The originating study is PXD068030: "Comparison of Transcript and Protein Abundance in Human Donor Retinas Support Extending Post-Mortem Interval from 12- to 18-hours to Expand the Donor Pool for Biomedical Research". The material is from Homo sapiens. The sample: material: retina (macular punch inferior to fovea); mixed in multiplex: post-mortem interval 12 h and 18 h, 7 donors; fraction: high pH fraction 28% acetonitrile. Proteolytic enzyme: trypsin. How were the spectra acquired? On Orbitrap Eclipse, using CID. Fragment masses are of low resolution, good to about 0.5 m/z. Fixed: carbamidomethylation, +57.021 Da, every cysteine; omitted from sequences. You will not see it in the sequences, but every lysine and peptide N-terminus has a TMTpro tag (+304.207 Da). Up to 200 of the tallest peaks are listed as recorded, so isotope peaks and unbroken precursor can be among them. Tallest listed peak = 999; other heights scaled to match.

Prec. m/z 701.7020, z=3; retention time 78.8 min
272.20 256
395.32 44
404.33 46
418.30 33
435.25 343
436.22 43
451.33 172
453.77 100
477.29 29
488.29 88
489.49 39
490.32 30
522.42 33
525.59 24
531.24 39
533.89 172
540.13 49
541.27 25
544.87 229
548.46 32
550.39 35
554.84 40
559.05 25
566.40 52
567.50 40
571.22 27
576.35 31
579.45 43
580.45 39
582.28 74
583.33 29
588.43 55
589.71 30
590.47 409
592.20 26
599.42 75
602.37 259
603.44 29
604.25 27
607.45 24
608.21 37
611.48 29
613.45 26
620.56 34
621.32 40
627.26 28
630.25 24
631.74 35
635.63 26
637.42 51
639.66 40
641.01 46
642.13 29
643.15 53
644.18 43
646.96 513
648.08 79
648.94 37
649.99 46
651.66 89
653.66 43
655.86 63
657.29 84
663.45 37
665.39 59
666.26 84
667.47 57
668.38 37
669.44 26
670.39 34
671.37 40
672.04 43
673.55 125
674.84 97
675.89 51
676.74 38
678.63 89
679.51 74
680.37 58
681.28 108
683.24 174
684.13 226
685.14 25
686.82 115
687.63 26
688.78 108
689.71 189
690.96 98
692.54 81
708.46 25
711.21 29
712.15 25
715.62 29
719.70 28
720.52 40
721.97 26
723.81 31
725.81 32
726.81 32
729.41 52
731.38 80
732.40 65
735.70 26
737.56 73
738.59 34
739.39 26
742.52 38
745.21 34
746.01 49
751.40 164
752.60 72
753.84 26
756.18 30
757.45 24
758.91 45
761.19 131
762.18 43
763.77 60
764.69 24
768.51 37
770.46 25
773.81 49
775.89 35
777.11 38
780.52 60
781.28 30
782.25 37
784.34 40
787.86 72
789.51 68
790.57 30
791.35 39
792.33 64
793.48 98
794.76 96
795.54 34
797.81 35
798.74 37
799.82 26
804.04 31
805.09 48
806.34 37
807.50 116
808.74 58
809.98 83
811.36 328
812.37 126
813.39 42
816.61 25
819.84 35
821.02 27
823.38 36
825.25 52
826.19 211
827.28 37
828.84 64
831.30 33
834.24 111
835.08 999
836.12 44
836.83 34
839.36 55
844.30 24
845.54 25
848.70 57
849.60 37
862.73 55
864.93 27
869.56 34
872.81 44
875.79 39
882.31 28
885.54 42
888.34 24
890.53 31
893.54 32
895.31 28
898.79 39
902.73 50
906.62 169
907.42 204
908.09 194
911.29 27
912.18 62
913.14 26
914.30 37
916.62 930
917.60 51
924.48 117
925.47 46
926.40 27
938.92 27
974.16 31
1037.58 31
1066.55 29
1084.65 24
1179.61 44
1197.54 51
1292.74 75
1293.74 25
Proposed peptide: SGTASVVCLLNN[Deamidated]FYPR, 30%; else SGTASVVCLLN[Deamidated]NFYPR, 10%; else anything else, 60%
Neutral mass: 2102.084 Da
Fragment annotation for the leading candidate: 835.08 b13^2; 916.62 b14^2; 646.96 b10^2; 590.47 b9^2; 435.25 y3; 811.36 y6; 272.20 y2; 826.19 b13-H2O^2; 907.42 y7-NH3 or b14-H2O^2; 533.89 b8^2; 906.62 b7; 812.37 y6 iso1; 924.48 y7; 807.50 b6; 793.48 y6-H2O; 1292.74 b10; 582.28 y4; 1197.54 y9; 925.47 y7 iso1; 1179.61 b9; 436.22 y3 iso1; 550.39 b3; 1037.58 y8; 583.33 y4 iso1; 1066.55 b8; 1293.74 b10 iso1; 708.46 b5